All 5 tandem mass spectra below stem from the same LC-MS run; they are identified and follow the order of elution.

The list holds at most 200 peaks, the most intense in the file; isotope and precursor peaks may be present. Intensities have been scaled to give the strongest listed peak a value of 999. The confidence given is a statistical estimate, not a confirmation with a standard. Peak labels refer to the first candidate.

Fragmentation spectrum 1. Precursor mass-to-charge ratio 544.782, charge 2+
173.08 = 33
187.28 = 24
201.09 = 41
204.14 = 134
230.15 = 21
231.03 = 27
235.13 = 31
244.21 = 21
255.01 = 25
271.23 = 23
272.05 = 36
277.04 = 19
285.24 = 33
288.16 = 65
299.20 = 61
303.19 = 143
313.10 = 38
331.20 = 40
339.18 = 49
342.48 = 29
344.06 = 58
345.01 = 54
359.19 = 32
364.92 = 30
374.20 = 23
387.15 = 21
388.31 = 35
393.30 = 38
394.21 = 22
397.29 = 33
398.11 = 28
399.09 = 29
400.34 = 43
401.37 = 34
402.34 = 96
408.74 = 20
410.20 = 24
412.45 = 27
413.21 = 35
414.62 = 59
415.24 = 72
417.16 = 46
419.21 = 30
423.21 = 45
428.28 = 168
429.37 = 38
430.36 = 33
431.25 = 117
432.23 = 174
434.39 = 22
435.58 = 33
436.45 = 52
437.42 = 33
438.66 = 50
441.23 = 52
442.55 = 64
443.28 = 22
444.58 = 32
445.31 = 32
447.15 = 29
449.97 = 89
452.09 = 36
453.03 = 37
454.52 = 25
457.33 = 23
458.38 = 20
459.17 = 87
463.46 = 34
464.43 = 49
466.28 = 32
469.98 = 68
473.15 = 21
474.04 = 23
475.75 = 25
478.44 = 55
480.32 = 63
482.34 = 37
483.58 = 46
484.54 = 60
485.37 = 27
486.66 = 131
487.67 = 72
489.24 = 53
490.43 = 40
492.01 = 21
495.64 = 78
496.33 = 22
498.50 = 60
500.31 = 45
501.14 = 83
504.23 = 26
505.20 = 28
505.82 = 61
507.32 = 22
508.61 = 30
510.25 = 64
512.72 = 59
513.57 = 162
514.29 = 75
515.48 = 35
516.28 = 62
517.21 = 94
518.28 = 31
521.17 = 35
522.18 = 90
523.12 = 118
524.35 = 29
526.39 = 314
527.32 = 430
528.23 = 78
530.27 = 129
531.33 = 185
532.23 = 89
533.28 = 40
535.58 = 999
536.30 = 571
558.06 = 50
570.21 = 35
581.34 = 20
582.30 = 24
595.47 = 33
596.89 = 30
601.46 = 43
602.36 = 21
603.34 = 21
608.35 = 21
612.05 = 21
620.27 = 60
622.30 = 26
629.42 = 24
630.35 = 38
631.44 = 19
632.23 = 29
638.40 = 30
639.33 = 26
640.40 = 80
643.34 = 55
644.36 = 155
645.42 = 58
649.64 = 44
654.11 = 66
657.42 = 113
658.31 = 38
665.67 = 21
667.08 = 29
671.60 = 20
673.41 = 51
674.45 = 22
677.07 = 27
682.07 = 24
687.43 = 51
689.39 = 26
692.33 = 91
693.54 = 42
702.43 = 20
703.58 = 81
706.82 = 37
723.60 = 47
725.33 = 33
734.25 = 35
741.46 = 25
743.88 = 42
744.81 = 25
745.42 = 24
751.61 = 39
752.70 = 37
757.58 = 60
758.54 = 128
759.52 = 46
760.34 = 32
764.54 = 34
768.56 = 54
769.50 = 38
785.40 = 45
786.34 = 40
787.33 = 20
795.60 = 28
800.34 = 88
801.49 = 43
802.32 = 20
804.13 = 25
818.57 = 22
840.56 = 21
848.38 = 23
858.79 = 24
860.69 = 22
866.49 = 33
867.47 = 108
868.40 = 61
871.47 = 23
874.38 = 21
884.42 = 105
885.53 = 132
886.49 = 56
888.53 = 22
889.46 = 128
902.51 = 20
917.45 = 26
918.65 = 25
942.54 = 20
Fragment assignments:
y2 +GK: 204.14
y3 +V: 303.19
y4 +Q[Deamidated]: 432.23
y5 +V: 531.33
y6 +L: 644.36
y7 +N: 758.54
b2 +DG: 173.08
b7: 657.42
b9 +Q[Deamidated]V: 885.53
b10 +G: 942.54
b4-H2O: 313.10
b7-NH3: 640.40
b9-H2O: 867.47
a6: 530.27
p-H2O^2: 535.58
y5 iso1: 532.23
y6 iso1: 645.42
b7 iso1: 658.31
y7 iso1: 759.52
b9 iso1: 886.49
Putative IDs:
* DGGTNLVQ[Deamidated]VGK (prob. 90%)
* DGGTN[Deamidated]LVQVGK (prob. 10%)
Localization is not certain.
Molecular formula: C45H77N13O18
Protein match: Precursor of the S-layer proteins (slpA, Q183M8)
Protein positions: 693-703
Neutral mass: 1087.549 Da

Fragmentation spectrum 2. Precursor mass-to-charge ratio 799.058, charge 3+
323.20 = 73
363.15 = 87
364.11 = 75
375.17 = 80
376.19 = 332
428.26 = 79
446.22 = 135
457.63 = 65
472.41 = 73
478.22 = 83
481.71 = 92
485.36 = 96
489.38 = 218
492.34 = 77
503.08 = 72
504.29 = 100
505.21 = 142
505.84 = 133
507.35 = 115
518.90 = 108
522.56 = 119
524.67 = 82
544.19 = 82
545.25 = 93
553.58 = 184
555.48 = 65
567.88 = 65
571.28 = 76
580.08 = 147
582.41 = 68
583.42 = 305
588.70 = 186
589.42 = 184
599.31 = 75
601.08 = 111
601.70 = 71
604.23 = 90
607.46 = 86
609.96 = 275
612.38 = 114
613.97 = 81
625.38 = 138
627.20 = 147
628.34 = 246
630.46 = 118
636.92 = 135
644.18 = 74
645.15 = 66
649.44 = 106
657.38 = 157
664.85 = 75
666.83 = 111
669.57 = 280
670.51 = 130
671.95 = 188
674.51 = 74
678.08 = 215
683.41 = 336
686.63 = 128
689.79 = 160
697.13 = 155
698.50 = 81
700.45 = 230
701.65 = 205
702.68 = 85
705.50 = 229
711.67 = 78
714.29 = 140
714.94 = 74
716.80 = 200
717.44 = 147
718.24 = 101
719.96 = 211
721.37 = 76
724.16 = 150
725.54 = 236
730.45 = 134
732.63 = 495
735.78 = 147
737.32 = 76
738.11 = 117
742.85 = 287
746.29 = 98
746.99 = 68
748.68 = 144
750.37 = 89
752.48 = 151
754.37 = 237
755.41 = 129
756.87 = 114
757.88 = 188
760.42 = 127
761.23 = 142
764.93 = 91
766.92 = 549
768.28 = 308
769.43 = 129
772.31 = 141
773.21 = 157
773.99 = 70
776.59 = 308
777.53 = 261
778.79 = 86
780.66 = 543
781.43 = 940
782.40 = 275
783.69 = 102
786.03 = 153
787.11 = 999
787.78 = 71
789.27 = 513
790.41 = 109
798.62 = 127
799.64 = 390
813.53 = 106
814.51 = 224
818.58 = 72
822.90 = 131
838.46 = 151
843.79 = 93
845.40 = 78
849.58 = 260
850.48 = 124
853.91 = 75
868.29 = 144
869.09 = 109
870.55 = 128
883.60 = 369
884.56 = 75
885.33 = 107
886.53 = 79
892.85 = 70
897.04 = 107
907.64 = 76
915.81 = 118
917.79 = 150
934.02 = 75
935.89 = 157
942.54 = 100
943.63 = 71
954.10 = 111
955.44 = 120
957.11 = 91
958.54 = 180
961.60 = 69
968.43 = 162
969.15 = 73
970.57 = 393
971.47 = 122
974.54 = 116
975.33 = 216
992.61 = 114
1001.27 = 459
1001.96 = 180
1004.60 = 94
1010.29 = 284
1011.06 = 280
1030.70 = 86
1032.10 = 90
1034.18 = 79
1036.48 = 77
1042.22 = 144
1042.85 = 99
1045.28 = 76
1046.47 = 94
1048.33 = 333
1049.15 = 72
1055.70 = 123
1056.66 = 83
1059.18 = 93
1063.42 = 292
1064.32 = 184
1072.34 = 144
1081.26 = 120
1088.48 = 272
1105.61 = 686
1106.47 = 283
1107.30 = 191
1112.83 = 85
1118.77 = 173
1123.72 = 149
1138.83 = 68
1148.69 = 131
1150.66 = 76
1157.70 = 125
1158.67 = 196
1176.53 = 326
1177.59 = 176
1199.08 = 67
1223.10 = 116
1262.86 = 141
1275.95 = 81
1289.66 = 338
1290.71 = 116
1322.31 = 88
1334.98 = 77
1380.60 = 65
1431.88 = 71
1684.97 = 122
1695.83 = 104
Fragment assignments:
y3 +DNK: 376.19
y4 +I: 489.38
y6 +PN: 700.45
y7 +N: 814.51
y9 +SM[Oxidation]: 1048.33
y10 +G: 1105.61
y11^2 +L: 609.96
y14^2 +AAI: 737.32
b10: 1063.42
b11 +I: 1176.53
b12 +L: 1289.66
b14^2 +GS: 717.44
y10-NH3: 1088.48
b4-H2O: 446.22
b10-NH3: 1046.47
b13-H2O^2: 664.85
y9 iso1: 1049.15
b10 iso1: 1064.32
y10 iso1: 1106.47
b11 iso1: 1177.59
b12 iso1: 1290.71
Putative IDs:
* AYTQTLQDAAILGSM[Oxidation]NPNIDNK as its M+1 isotope (prob. 99%)
Molecular formula: C101H164N28O37S
Protein match: Protein DltD (dltD, A0A9P3YS50)
Protein positions: 101-122
Neutral mass: 2394.152 Da (M+1 peak)

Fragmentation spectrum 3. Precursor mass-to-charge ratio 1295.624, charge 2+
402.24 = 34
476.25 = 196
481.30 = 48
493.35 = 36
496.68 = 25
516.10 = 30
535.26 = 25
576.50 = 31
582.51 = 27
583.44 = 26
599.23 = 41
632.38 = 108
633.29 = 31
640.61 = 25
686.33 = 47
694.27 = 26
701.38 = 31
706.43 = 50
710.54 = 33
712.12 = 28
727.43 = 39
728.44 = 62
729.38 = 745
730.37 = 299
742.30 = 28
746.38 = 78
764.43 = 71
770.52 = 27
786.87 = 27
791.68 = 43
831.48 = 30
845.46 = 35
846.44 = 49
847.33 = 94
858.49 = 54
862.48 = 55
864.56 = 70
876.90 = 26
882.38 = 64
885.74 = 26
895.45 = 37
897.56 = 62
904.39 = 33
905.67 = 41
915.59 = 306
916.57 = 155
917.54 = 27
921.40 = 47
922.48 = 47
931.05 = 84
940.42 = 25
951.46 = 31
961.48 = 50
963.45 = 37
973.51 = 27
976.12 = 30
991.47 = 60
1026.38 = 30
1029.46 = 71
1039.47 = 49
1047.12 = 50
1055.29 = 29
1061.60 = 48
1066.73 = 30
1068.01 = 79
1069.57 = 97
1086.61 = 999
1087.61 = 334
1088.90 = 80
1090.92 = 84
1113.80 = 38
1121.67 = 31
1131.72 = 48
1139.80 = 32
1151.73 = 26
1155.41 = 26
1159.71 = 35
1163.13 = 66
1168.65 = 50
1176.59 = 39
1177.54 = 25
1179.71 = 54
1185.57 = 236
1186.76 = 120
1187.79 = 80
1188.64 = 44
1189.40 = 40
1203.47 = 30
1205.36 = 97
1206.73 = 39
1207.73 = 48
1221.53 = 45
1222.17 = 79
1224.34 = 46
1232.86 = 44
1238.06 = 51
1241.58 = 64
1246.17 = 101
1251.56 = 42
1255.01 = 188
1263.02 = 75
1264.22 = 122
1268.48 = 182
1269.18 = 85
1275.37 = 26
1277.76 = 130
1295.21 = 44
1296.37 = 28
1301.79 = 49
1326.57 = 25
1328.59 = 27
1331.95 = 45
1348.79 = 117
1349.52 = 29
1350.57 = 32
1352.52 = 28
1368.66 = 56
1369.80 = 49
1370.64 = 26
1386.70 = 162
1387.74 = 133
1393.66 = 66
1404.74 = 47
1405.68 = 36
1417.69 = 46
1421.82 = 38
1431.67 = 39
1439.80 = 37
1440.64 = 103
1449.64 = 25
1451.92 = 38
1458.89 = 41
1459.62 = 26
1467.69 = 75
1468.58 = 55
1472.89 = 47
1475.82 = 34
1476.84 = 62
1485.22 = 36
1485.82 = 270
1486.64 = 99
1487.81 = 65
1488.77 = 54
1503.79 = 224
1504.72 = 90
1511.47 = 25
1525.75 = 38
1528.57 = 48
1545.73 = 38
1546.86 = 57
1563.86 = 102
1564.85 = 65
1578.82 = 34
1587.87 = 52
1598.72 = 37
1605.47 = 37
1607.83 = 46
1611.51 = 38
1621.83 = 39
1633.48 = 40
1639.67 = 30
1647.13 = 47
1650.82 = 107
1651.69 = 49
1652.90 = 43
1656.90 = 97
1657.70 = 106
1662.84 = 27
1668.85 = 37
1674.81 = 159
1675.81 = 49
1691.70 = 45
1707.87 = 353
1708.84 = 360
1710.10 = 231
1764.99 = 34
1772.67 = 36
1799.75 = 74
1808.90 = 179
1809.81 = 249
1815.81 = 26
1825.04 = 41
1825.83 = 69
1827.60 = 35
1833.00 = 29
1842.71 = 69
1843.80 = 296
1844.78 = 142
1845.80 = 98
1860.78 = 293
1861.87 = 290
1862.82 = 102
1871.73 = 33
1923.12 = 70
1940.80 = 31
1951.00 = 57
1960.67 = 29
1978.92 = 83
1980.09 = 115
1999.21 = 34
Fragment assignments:
y4: 476.25
y6 +GV: 632.38
y7 +P: 729.38
y8 +W: 915.59
y9 +N: 1029.46
y10 +G: 1086.61
y11 +V: 1185.57
y12 +Y: 1348.79
y13 +Q: 1476.84
y14 +S: 1563.86
y15 +S: 1650.82
y16 +G: 1707.87
y17 +T: 1808.90
y19 +GL: 1978.92
b8: 882.38
b12: 1241.58
b13 +Y: 1404.74
b14 +V: 1503.79
b16 +GN: 1674.81
b17 +W: 1860.78
y10-NH3: 1069.57
b7-NH3: 764.43
b9-H2O: 921.40
b9-NH3: 922.48
b13-H2O: 1386.70
b14-H2O: 1485.82
b16-H2O: 1656.90
b17-NH3: 1843.80
y6 iso1: 633.29
y7 iso1: 730.37
y8 iso1: 916.57
y10 iso1: 1087.61
y11 iso1: 1186.76
b13-H2O iso1: 1387.74
b13 iso1: 1405.68
b14 iso1: 1504.72
y14 iso1: 1564.85
y15 iso1: 1651.69
b16 iso1: 1675.81
y16 iso1: 1708.84
y17 iso1: 1809.81
b17-NH3 iso1: 1844.78
b17 iso1: 1861.87
y19 iso1: 1980.09
Putative IDs:
* TTM[Oxidation]FNGLTGSSQYVGNWPGVTVEK as its M+1 isotope (prob. 99%)
Molecular formula: C114H173N29O38S
Neutral mass: 2589.233 Da (M+1 peak)

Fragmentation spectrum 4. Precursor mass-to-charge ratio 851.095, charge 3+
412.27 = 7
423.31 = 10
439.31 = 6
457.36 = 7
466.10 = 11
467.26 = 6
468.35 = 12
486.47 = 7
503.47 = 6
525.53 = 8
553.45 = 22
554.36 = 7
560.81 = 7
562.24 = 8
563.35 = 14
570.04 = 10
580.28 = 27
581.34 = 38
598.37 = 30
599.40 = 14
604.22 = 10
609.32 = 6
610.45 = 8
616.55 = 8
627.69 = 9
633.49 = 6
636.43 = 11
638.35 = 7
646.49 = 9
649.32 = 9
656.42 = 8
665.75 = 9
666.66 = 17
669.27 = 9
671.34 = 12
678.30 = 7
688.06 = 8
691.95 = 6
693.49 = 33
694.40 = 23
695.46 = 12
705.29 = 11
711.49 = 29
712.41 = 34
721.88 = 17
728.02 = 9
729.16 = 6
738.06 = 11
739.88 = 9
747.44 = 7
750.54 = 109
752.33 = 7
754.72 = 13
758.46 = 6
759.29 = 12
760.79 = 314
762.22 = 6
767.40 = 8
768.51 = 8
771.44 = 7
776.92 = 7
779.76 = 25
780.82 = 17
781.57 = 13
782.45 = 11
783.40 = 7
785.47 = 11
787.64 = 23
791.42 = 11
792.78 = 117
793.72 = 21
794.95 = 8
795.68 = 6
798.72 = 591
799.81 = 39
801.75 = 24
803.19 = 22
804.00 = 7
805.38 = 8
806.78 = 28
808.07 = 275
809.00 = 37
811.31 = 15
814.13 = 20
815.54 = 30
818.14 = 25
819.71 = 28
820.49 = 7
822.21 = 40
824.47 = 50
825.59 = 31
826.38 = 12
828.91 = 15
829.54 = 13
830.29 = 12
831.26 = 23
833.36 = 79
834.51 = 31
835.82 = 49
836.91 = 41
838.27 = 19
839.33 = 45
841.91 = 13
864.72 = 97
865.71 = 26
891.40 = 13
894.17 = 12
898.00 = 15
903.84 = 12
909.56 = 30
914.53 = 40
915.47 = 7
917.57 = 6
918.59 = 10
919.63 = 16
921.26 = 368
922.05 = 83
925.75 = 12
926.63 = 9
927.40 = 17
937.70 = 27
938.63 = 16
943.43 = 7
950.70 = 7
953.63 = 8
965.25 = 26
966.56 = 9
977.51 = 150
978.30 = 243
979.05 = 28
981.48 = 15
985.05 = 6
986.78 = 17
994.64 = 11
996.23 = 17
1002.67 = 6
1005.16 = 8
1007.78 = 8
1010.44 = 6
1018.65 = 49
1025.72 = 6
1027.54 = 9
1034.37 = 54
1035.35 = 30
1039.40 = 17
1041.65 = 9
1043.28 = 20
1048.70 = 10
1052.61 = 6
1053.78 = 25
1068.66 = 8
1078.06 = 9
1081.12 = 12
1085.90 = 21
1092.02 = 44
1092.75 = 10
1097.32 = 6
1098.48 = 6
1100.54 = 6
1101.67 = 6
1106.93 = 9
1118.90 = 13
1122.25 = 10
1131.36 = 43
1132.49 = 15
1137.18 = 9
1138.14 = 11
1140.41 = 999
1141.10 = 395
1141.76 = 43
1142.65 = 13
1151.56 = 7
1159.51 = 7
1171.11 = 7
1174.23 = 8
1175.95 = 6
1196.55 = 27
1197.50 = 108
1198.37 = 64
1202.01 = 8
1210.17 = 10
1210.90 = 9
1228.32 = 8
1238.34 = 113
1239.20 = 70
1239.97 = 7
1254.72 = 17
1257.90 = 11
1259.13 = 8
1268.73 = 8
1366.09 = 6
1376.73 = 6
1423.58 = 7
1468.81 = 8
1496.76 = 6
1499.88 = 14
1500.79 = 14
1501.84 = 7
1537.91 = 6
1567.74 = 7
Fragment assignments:
y7: 914.53
y12^2: 750.54
y13^2 +N[Deamidated]: 808.07
y14^2 +I: 864.72
y15^2 +I: 921.26
y16^2 +I: 977.51
y19^2 +PDL: 1140.41
y19^3: 760.79
y20^2 +N: 1197.50
y20^3: 798.72
b6: 598.37
b7 +I: 711.49
b8 +I: 824.47
b9 +I: 937.70
b15^2: 819.71
b6-NH3: 581.34
y20-H2O^3 or y20-NH3^3: 792.78
b6 iso1: 599.40
b8 iso1: 825.59
y7 iso1: 915.47
b9 iso1: 938.63
Putative IDs:
* SANPDLIIIN[Deamidated]GRQEDFYEQLSK (prob. 95%)
Molecular formula: C112H175N29O39
Neutral mass: 2550.263 Da

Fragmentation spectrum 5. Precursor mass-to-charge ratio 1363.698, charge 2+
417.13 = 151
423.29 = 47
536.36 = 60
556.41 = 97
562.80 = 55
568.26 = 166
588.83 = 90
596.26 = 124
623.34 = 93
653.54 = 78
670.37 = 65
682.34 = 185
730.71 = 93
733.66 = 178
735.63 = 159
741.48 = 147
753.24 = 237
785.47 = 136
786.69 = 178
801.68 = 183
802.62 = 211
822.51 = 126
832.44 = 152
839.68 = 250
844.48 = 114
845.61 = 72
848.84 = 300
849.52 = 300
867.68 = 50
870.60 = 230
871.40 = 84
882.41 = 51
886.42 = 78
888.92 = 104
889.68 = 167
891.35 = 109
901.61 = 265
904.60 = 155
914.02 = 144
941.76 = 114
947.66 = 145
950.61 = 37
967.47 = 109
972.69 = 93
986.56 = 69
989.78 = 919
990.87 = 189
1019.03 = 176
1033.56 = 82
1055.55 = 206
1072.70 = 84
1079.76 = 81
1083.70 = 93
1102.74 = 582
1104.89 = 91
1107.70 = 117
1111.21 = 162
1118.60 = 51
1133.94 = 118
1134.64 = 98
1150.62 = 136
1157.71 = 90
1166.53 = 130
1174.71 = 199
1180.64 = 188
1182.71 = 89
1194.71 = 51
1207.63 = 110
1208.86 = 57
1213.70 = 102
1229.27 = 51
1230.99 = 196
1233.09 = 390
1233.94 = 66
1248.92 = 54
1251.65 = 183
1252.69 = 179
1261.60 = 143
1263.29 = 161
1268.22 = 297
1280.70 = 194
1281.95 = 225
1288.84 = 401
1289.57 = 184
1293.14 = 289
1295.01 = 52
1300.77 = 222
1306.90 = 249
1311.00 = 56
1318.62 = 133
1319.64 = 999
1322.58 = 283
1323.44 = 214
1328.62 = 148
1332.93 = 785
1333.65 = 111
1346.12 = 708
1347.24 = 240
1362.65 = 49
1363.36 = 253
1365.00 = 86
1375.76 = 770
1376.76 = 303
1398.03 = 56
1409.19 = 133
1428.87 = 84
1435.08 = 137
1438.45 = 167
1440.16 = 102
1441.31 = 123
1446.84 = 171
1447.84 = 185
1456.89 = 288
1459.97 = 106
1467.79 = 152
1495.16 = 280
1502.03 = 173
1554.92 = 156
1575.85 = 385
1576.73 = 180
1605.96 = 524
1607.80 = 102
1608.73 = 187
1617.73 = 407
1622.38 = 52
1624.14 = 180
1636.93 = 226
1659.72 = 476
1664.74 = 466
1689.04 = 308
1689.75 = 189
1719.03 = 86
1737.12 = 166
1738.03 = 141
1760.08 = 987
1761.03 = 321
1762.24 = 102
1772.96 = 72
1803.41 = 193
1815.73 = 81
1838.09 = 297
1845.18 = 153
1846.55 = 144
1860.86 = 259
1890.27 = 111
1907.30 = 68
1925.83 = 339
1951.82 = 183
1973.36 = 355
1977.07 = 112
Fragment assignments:
y7: 801.68
y9 +TS: 989.78
y10 +I: 1102.74
y11 +W: 1288.84
y12 +S: 1375.76
y13 +A: 1446.84
y14 +E: 1575.85
y15 +L: 1689.04
y16 +A: 1760.08
y18^2 +LV: 986.56
y23^2: 1263.29
b8: 867.68
b11 +VAL: 1150.62
b16: 1737.12
b17 +T: 1838.09
y6-NH3: 670.37
y8-H2O: 870.60
y13-H2O: 1428.87
b8-H2O: 849.52
b15-H2O: 1605.96
b16-H2O: 1719.03
a8: 839.68
y9 iso1: 990.87
y12 iso1: 1376.76
y13 iso1: 1447.84
y14 iso1: 1576.73
b16 iso1: 1738.03
y16 iso1: 1761.03
Putative IDs:
* VTYGEFGLVALEASWITSNQIEAAR as its M+1 isotope (prob. 90%)
Molecular formula: C123H189N31O39
Protein match: Large ribosomal subunit protein uL16 (rplP, Q18CG4)
Protein positions: 27-51
Neutral mass: 2725.381 Da (M+1 peak)

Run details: This one is from Clostridioides difficile 050-P50-2011. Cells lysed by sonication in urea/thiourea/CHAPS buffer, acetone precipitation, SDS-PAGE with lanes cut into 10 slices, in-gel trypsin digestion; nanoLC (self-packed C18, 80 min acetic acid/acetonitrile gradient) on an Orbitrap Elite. Recorded for this sample: material: cells (cytoplasmic proteome); genotype: wild type; treatment: low iron; dose: 0.2 µM iron; time: exponential growth phase; medium: Clostridium difficile minimal medium (CDMM). The digestion used trypsin. Mass spectrometer LTQ Orbitrap Elite, fragmentation CID. Low-resolution MS/MS; allow 0.5 m/z on fragment masses.